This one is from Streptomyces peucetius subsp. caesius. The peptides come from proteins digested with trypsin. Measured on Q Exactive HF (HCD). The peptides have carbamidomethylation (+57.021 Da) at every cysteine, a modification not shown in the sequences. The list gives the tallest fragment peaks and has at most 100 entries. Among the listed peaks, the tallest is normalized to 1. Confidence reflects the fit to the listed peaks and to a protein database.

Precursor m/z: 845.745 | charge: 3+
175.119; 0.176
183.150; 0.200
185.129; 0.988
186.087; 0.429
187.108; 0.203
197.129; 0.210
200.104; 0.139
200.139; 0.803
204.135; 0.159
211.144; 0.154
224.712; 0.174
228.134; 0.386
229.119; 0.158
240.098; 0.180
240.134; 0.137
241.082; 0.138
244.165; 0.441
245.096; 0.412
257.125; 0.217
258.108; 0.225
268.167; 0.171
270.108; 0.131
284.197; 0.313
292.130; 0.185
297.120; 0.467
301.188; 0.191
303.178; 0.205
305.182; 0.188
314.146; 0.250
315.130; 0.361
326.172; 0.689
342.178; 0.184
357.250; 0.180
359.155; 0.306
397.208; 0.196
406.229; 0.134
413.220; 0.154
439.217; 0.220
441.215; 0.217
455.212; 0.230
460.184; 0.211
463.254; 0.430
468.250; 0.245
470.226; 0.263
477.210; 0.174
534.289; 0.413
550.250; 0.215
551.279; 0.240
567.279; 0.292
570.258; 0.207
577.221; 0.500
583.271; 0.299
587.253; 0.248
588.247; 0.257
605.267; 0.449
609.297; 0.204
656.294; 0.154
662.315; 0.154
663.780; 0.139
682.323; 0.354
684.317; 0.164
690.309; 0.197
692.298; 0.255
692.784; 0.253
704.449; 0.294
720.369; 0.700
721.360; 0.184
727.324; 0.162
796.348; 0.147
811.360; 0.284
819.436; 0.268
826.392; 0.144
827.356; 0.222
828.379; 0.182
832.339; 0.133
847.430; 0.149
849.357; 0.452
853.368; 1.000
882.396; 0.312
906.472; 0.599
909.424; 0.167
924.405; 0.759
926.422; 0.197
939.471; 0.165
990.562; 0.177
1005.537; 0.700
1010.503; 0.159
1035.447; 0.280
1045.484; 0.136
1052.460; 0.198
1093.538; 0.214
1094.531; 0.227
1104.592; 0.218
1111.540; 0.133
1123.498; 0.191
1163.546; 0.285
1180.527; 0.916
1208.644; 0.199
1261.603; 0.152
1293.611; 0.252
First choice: QGQYQPM(ox)PVEEQVVSVWAGTTGK, high, 99%
Mods: oxidation on M7
Theoretical neutral mass: 2534.2111 Da
Bond coverage: 15 of 22
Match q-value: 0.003
From protein: ATP synthase subunit alpha (atpA, A0ABY6IC07)
Position in protein: 434-456
Order not fixed by the main ion series: Q1-G2, P6-M7, P8-V9, E10-V13, G22-K23
Fragment matches:
mz,ion
204.135,y2
305.182,y3
406.229,y4
463.254,y5
534.289,y6
720.369,y7
819.436,y8
906.472,y9
1005.537,y10
1111.540,y20++
186.087,b2
314.146,b3
477.210,b4
605.267,b5
849.357,b7
1045.484,b9
187.108,y2-NH3
297.120,b3-NH3
460.184,b4-NH3
587.253,b5-H2O
588.247,b5-NH3
684.317,b6-H2O
326.172,internal PVE
441.215,internal PM(ox)PV
455.212,internal PVEE
570.258,internal PM(ox)PVE
583.271,internal PVEEQ